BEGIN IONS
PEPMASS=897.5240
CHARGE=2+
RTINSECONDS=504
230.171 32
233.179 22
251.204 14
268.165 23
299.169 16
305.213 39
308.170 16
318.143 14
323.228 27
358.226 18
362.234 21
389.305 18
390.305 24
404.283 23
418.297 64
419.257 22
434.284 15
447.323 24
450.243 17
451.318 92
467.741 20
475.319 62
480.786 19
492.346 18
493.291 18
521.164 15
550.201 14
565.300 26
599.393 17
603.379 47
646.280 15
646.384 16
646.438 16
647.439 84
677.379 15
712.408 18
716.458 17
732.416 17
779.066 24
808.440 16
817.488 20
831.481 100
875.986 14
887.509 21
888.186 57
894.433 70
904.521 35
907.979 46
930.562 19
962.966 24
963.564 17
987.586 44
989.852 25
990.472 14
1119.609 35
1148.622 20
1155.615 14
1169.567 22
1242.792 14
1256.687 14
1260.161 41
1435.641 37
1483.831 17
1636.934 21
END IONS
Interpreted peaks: y(1) = 451.318; y(3) = 647.439; y(6) = 963.564; b(1) = 362.234; b(2) = 475.319; b(3) = 603.379; b(4) = 716.458; b(5) = 831.481; b(6) = 930.562; b(7) = 987.586; a(2) = 447.323; tag ion = 305.213
First choice: [+304.2071]-GLQIDVGC[+57.0215]PVK[+304.2071]
Conf.: almost certain, 99%
Modifications: a TMTpro tag on the N-terminus, carbamidomethylation on C8 and a TMTpro tag on K11
Molecular formula: C67[13C]14H138N16[15N]4O22S
Intensity explained: 32%
Cleavages seen: 9 of 10
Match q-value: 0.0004
Measured neutral mass: 1793.033 Da

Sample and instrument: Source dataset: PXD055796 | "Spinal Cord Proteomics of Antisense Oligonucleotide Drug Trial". organism=Homo sapiens. Sample conditions: run type: fraction series; material: spinal cord tissue; extract: high-pH reversed-phase peptide fraction; fraction: 05. The proteins were cleaved with trypsin. Peptides were fragmented with HCD and the spectra were recorded on Orbitrap Astral.